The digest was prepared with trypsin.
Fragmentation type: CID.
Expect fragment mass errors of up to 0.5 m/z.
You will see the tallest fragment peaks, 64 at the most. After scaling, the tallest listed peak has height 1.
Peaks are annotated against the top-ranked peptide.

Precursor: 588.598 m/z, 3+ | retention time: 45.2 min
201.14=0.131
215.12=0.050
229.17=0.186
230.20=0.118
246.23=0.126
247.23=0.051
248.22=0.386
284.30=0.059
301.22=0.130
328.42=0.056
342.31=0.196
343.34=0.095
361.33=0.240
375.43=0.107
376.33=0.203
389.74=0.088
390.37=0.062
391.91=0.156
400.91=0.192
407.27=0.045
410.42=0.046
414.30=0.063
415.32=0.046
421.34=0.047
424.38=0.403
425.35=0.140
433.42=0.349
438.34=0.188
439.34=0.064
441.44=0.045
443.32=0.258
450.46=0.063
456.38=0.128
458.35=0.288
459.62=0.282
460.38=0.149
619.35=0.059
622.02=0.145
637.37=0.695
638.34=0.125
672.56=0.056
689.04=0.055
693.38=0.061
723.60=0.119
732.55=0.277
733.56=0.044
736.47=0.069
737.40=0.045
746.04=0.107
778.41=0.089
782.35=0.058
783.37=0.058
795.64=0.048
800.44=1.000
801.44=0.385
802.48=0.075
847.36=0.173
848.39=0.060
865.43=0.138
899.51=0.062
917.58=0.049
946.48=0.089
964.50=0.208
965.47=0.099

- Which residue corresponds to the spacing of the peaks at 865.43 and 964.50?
  Observed 99.07, residue mass 99.07, matched to valine (V).

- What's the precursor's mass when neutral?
  The m/z less the proton mass (1.00728), all multiplied by 3, is 1762.772 Da.

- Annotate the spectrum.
  y3 = 421.34, y5 = 637.37, y6 = 800.44, y6^2 = 400.91, y7 = 899.51, y12^3 = 456.38, y13^2 = 732.55, b2 = 301.22, b7 = 778.41, b7^2 = 389.74, b8 = 865.43, b8^2 = 433.42, b9 = 964.50, b11^2 = 622.02, b12^2 = 672.56, b13^2 = 746.04, b14^2 = 795.64, y5-18 = 619.35, y6-18 = 782.35, y6-17 = 783.37, b8-18 = 847.36, b8-18^2 = 424.38, b9-18 = 946.48, y5+i = 638.34, y6+i = 801.44, b8-18+i = 848.39, b9+i = 965.47

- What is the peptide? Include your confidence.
  * YHPHGDASVYDTM[+15.9949]VR | very high

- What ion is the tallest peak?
  What appears at m/z 800.44 is y6, namely the last 6 residues (YDTMVR), charge 1+.

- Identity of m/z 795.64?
  Assignment for m/z 795.64: b14^2, i.e. the first 14 residues (YHPHGDASVYDTMV), charge 2+.